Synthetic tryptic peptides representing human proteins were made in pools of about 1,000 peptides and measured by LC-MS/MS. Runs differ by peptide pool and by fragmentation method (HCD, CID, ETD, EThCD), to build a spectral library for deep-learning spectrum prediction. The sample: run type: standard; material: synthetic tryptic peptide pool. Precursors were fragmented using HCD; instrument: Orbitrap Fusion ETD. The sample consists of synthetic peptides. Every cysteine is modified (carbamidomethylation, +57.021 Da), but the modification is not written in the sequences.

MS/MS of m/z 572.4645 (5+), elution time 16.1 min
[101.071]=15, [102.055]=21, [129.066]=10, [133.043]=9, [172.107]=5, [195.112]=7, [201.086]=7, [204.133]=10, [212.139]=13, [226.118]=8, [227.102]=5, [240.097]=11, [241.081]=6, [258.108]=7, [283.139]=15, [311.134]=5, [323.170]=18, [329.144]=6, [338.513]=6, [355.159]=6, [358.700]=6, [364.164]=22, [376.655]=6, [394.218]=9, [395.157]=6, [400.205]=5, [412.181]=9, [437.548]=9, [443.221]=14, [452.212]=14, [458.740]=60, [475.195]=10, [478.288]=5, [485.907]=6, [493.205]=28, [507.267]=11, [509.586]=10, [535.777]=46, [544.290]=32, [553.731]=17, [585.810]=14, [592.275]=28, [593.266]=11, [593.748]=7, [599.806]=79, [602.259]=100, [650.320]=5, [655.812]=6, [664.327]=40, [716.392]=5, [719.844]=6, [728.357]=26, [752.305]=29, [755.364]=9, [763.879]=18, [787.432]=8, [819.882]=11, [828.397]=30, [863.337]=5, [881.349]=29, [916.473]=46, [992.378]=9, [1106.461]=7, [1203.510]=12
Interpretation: RHLATHAEPGQEQAEPPQECVECGK
Posterior probability: 0.99
Calculated monoisotopic mass: 2857.2872 Da; Backbone bonds with an ion: 18 of 24; Precursor neutral mass: 2857.286 Da
Annotated peaks: 602.259 y10++, 599.806 b11++, 458.740 b8++, 535.777 b10++, 916.473 b8+, 664.327 b12++, 828.397 b15++, 881.349 y7+, 752.305 y6+, 592.275 y5+, 493.205 y4+, 728.357 b13++, 364.164 y3+, 102.055 Imm-E, 323.170 int. PPQ, 763.879 b14++, 553.731 y9++, 283.139 int. PGQ, 101.071 Imm-Q, 443.221 b12+++, 452.212 int. EPPQ, 1203.510 y10+, 507.267 b9++, 819.882 b15-NH3++, 240.097 int. QE-H2O, 204.133 y2+, 475.195 y4-H2O+, 509.586 b14+++, 412.181 int. EPGQ, 992.378 y8-NH3+, 394.218 b7++, 133.043 Imm-C(cam), 755.364 b14-NH3++, 787.432 b7+, 226.118 int. PQ, 195.112 int. PP, 593.748 y10-NH3++, 1106.461 y9+, 258.108 int. QE, 201.086 int. AE, 655.812 b12-NH3++, 355.159 int. PQE, 719.844 b13-NH3++, 338.513 b9+++, 358.700 b6++, 376.655 y6++, 485.907 b13+++, 329.144 int. EQA, 863.337 y7-H2O+, 716.392 b6+, 227.102 int. EP, 400.205 b11+++, 478.288 b4+, 311.134 int. EQA-H2O